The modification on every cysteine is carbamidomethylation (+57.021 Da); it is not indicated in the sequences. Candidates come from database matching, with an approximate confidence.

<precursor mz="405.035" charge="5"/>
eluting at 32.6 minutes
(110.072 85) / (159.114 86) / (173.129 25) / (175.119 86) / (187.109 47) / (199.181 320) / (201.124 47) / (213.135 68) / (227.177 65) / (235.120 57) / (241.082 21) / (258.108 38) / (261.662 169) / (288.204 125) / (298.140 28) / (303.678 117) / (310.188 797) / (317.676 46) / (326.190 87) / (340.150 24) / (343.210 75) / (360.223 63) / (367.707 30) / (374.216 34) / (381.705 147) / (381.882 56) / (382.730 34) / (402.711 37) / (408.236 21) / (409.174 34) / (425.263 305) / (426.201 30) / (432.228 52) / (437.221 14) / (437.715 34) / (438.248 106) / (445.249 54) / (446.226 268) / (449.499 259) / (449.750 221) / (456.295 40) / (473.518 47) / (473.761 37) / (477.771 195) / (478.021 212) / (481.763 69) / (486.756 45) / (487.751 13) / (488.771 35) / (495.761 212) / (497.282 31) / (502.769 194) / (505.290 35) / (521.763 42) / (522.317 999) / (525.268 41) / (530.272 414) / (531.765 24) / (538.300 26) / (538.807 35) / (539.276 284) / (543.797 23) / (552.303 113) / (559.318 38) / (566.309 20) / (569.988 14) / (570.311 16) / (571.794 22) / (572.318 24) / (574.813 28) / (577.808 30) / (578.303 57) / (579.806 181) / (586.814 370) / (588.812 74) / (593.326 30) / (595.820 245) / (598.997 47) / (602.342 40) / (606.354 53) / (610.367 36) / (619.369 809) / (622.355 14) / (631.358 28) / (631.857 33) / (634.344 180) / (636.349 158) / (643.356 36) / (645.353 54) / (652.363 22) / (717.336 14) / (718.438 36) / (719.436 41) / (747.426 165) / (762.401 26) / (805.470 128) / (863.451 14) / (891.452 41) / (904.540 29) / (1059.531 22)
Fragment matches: 110.072 = immonium H; 159.114 = internal SV-CO; 173.129 = internal LS-CO; 175.119 = y1; 187.109 = internal SV; 199.181 = a2; 201.124 = internal LS; 213.135 = y3 2+; 227.177 = b2; 235.120 = internal PH; 258.108 = internal QE; 261.662 = y4 2+; 288.204 = y2; 310.188 = y5 2+; 343.210 = internal SVR; 408.236 = y3-NH3; 425.263 = y3; 456.295 = internal LSVR; 505.290 = y4-NH3; 522.317 = y4; 569.988 = y15 3+; 572.318 = y10-H2O 2+; 598.997 = y16 3+; 602.342 = y5-NH3; 619.369 = y5; 643.356 = b12-H2O 2+; 652.363 = b12 2+; 718.438 = y6; 805.470 = y7; 904.540 = y8
Likeliest peptide: LLSVRPGHQEVSVPPHLR (confidence 99%)
Mods: none; Formula: C90H149N29O24; Theoretical neutral mass: 2020.1330 Da; Explained intensity: 44%; Cleavages seen: 10 of 17; Protein match: Ankyrin repeat domain-containing protein 55 (ANKRD55, Q3KP44); Residues: 519-536; Residues whose order the peaks leave open: V4-E10

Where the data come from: The origin of the sample is Homo sapiens. Cleavage enzyme: trypsin. Fragmentation: HCD.